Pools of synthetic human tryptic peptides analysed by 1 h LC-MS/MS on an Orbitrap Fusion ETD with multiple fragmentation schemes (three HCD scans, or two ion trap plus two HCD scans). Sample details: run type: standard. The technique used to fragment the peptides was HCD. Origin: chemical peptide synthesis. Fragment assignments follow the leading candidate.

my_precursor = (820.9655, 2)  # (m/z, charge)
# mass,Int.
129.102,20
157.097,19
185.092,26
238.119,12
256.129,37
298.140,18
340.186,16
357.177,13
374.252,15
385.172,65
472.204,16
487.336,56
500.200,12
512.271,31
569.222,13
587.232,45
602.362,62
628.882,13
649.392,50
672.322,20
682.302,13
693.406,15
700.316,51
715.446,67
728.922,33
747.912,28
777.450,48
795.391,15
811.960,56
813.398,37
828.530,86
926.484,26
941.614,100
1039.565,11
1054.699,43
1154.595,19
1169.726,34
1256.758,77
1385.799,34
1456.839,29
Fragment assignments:
* 374.252 = y3+
* 487.336 = y4+
* 602.362 = y5+
* 715.446 = y6+
* 828.530 = y7+
* 941.614 = y8+
* 1054.699 = y9+
* 1169.726 = y10+
* 1256.758 = y11+
* 628.882 = y11++
* 1385.799 = y12+
* 693.406 = y12++
* 1456.839 = y13+
* 728.922 = y13++
* 777.450 = y14++
* 185.092 = b2+
* 256.129 = b3+
* 385.172 = b4+
* 472.204 = b5+
* 587.232 = b6+
* 700.316 = b7+
* 813.398 = b8+
* 926.484 = b9+
* 1039.565 = b10+
* 1154.595 = b11+
* 747.912 = b14++
* 129.102 = y1-H2O+
* 238.119 = b3-H2O+
* 569.222 = b6-H2O+
* 682.302 = b7-H2O+
* 795.391 = b8-H2O+
* 157.097 = a2+
* 357.177 = a4+
* 672.322 = a7+
* 811.960 = precursor-H2O++
* 298.140 = PAE internal
* 500.200 = PAESD internal
First choice: SPAESDILLLDIARK
Est. probability: 99%
Mods: none
Chemical formula: C72H125N19O24
Calculated mass: 1639.9145 Da
Precursor error: +1.2 ppm
Cleavages seen: 13 of 14
Measured neutral mass: 1639.916 Da